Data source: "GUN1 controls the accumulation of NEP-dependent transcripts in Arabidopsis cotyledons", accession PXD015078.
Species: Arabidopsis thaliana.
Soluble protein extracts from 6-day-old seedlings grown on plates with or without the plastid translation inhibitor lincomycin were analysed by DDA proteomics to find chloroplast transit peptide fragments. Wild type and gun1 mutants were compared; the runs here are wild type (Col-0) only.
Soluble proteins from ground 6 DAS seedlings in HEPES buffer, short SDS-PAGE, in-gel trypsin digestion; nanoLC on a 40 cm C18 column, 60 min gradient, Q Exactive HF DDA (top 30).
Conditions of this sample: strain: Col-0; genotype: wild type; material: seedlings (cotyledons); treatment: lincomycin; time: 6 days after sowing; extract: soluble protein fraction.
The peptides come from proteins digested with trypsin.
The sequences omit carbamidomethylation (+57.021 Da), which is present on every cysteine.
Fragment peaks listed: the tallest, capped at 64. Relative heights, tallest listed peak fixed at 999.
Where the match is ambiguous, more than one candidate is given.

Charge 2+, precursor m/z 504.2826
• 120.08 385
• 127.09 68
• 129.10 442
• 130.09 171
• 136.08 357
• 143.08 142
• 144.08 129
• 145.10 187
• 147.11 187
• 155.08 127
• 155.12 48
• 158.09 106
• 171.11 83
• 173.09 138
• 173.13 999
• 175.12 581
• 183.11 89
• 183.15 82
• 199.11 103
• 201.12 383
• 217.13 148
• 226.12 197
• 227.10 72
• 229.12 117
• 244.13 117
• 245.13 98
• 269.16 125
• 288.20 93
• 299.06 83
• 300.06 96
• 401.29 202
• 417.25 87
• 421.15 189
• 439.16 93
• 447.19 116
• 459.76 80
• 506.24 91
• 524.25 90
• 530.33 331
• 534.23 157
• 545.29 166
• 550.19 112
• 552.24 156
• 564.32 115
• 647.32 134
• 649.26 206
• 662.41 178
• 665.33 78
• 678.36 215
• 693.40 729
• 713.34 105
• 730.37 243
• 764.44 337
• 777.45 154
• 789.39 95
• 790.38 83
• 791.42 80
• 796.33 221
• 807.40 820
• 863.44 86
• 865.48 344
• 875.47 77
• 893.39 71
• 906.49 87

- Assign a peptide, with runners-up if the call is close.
  AATAYELIR
Estimated confidence: very strong, 99%

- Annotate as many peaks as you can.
  175.12,y1
288.20,y2
401.29,y3
530.33,y4
693.40,y5
764.44,y6
865.48,y7
143.08,b2
244.13,b3
158.09,y1-NH3
459.76,y8-H2O(2+)
226.12,b3-H2O
136.08,immonium Y